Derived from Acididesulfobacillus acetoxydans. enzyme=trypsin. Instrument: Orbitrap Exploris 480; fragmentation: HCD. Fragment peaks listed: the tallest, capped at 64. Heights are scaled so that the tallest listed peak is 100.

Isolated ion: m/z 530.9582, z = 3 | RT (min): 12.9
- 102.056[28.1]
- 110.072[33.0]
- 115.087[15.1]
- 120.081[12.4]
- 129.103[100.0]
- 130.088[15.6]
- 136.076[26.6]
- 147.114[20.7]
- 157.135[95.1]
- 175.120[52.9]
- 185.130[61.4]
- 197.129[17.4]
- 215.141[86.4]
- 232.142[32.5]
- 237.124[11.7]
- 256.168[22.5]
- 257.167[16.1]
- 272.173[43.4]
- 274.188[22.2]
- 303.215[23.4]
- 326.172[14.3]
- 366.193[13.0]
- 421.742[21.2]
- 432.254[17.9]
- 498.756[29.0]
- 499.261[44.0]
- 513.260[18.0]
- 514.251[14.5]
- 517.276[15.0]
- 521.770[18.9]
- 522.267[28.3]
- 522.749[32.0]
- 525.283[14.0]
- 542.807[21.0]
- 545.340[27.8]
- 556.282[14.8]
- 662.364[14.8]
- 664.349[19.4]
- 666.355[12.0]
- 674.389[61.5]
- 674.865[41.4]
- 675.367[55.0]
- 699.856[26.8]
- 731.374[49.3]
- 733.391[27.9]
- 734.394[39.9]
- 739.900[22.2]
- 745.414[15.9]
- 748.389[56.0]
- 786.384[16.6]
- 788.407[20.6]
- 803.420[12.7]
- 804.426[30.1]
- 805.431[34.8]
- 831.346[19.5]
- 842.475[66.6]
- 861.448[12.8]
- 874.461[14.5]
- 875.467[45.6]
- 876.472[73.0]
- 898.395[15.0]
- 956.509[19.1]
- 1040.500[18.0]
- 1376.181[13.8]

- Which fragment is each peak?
  175.12 = y1 +R, 303.22 = y2 +K, 432.25 = y3 +E, 545.34 = y4 +L, 674.39 = y5 +E, 745.41 = y6 +A, 842.48 = y7 +P, 421.74 = y7++, 956.51 = y8 +N, 542.81 = y9++ +K, 674.87 = y11++ +TY, 666.36 = y11-NH3++, 326.17 = b3-H2O, 731.37 = b6-H2O, 366.19 = b6-H2O++, 699.86 = b12-H2O++, 102.06 = a1, 215.14 = a2, 525.28 = precursor-NH3+++, 136.08 = imm(Y), 675.37 = y11++ iso1

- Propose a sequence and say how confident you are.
    EITYKNPAELEKR 0.99

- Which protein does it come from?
  Methyltransferase domain protein (DEACI_2052, A0A8S0XD67), residues 327 to 339.

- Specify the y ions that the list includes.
  y1, y2, y3, y4, y5, y6, y7, y8, y9 and y11.

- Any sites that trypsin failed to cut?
  2 (after K5 and K12).